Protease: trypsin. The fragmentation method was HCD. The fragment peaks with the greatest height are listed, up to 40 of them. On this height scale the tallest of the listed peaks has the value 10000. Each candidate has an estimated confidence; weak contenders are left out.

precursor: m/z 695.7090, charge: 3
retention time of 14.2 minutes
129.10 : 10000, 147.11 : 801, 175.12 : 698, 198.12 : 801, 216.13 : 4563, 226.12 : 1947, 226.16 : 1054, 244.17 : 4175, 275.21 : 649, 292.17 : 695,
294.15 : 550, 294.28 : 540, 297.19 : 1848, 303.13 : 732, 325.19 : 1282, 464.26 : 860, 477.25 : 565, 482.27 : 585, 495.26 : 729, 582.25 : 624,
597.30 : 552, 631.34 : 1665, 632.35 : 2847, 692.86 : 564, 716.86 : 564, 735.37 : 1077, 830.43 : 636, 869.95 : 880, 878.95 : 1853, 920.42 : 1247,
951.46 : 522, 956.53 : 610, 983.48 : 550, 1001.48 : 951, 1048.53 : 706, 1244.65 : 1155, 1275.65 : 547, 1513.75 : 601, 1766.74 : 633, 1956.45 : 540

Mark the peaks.
147.11 y1 | 244.17 y2 | 482.27 y4 | 597.30 y5 | 920.42 y8 | 1048.53 y9 | 1244.65 y11 | 716.86 y13^2 | 830.43 y16^2 | 878.95 y17^2 | 129.10 y1-18 | 226.16 y2-18 | 464.26 y4-18 | 869.95 y17-18^2 | 226.12 internal PGA | 325.19 internal PGAV

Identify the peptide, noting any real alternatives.
1) ISKPGAVSTPVKHADDHTPK	99%

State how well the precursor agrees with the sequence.
That is an error of +1.8 ppm, since the calculated m/z is 695.7078.

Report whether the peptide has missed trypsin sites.
1 in total, after K12.

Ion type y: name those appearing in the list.
y1, y2, y4, y5, y8, y9, y11, y13, y16 and y17.

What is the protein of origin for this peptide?
Tight junction protein 1 (TJP1, Q07157), residues 346 to 365.